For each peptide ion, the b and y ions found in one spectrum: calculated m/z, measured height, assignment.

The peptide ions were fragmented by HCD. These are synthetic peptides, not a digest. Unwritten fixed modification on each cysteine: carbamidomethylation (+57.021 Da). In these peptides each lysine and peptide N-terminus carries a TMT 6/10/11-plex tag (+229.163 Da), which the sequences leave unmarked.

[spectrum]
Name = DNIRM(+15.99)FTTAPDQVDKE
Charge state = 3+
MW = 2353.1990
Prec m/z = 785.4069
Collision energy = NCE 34
m/z, I(rel), Ion
1295.661, 2.5, b9
1231.637, 15.0, y9
1130.589, 10.0, y8
1059.552, 45.0, y7
962.499, 12.5, y6
925.451, 5.0, b14^2
847.472, 32.5, y5
818.404, 2.5, b12^2
754.374, 12.5, b11^2
740.380, 2.5, y11^2
728.425, 2.5, b4
719.414, 25.0, y4
648.334, 5.0, b9^2
620.345, 47.5, y3
612.816, 5.0, b8^2
572.324, 15.0, b3
565.798, 2.5, y8^2
562.292, 2.5, b7^2
530.280, 20.0, y7^2
505.318, 100.0, y2
459.240, 20.0, b2
364.716, 17.5, b4^2
345.197, 32.5, b1
148.060, 2.5, y1

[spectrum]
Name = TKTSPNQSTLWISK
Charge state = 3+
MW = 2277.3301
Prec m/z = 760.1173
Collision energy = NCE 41
m/z, I(rel), Ion
1516.874, 1.0, b10
1403.789, 2.0, b9
1402.789, 1.0, y10
1302.742, 3.0, b8
1215.710, 3.0, b7
1087.651, 11.0, b6
1063.635, 4.0, y7
976.603, 6.0, y6
876.555, 19.0, b4
875.555, 14.0, y5
789.523, 9.0, b3
762.471, 44.0, y4
758.940, 5.0, b10^2
702.398, 21.0, b9^2
701.898, 2.0, y10^2
651.875, 36.0, b8^2
608.359, 54.0, b7^2
576.392, 60.0, y3
544.329, 37.0, b6^2
487.308, 1.0, b5^2
463.308, 100.0, y2
438.781, 30.0, b4^2
438.281, 3.0, y5^2
395.265, 9.0, b3^2
376.276, 37.0, y1
344.742, 5.0, b2^2
331.218, 7.0, b1

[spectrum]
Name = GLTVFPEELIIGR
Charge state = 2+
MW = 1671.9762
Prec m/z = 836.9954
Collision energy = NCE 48
m/z, I(rel), Ion
1273.715, 1.0, y11
1172.667, 2.0, y10
1102.598, 5.0, b8
1073.599, 3.0, y9
973.556, 6.0, b7
926.531, 8.0, y8
844.513, 1.0, b6
829.478, 2.0, y7
747.460, 43.0, b5
700.435, 9.0, y6
600.392, 71.0, b4
571.393, 18.0, y5
501.323, 100.0, b3
458.309, 13.0, y4
400.276, 68.0, b2
345.224, 18.0, y3
287.192, 99.0, b1
232.140, 26.0, y2
175.119, 67.0, y1

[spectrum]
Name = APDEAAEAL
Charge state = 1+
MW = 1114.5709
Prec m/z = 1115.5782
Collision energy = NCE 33
m/z, I(rel), Ion
984.484, 35.0, b8
913.446, 77.0, b7
815.378, 18.0, y8
784.404, 47.0, b6
713.367, 55.0, b5
642.330, 60.0, b4
513.287, 88.0, b3
398.260, 5.0, b2
301.207, 100.0, b1